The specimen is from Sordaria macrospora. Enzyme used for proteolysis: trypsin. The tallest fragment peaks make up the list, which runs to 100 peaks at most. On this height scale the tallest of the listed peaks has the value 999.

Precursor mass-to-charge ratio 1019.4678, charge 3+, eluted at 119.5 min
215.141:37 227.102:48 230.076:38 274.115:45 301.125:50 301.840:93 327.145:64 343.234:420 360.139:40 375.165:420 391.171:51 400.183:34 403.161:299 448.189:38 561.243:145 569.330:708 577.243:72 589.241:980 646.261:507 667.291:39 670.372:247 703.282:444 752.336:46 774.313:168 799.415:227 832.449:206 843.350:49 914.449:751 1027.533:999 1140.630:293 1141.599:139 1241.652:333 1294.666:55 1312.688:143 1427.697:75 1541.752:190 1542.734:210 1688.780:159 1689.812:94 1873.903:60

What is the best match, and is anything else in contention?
{"[-17.0265]-QSGFWGGASYGTWFNDATILDETPEPVK": "99%"}

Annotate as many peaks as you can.
343.23 is y3, 569.33 is y5, 670.37 is y6, 799.42 is y7, 914.45 is y8, 1027.53 is y9, 1140.63 is y10, 1241.65 is y11, 1312.69 is y12, 1541.75 is y14, 403.16 is b4, 589.24 is b5, 646.26 is b6, 703.28 is b7, 774.31 is b8, 1294.67 is y12-H2O, 843.35 is b9-H2O, 375.17 is a4, 561.24 is a5, 215.14 is internal TI, 227.10 is internal PE, 230.08 is internal ND

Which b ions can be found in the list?
b4, b5, b6, b7 and b8.

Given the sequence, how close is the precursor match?
m/z calculated: 1019.4698. Resulting error: -2.0 ppm.

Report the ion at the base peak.
You are looking at y9 at m/z 1027.533, which corresponds to the last 9 residues (LDETPEPVK), charge 1+.